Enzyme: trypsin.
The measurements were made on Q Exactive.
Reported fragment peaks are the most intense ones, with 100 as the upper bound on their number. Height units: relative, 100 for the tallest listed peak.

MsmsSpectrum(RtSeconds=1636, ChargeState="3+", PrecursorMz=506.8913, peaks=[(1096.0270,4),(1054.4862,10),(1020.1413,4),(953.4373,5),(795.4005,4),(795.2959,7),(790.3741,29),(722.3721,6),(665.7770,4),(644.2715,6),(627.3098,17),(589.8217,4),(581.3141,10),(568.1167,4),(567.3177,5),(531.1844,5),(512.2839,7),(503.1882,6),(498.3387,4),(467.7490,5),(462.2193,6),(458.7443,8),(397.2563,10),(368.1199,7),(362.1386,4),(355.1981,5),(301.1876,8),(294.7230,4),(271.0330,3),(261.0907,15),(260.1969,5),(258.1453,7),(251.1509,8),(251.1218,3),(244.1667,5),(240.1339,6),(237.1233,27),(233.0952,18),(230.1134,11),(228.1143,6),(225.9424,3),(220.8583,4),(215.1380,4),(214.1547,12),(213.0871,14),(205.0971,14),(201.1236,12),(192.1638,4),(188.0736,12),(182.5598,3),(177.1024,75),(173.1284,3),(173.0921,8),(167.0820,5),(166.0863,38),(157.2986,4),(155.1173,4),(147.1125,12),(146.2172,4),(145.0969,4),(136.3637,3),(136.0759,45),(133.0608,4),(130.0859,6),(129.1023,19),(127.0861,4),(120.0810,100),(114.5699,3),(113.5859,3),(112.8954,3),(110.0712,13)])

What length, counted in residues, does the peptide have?
Residue count: 12.

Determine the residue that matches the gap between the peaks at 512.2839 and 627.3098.
Taking the difference yields 115.0259, in agreement with aspartate (D), residue mass 115.0269.

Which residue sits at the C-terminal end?
K (lysine).

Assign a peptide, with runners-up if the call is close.
GFMETYYDDHLK (very high, 99%)

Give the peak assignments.
110.0712  Imm-H
120.0810  Imm-F
129.1023  y1-H2O
130.0859  y1-NH3
136.0759  Imm-Y
147.1125  y1
177.1024  a2
205.0971  b2
233.0952  internal ME-CO
251.1509  internal HL
260.1969  y2
261.0907  internal ME
362.1386  internal MET
368.1199  internal DDH
397.2563  y3
512.2839  y4
531.1844  internal YDDH
627.3098  y5
790.3741  y6
953.4373  y7
1054.4862  y8

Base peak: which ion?
The peak at m/z 120.0810 comes from Imm-F, that is, the immonium ion of phenylalanine.

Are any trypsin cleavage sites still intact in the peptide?
Count: 0.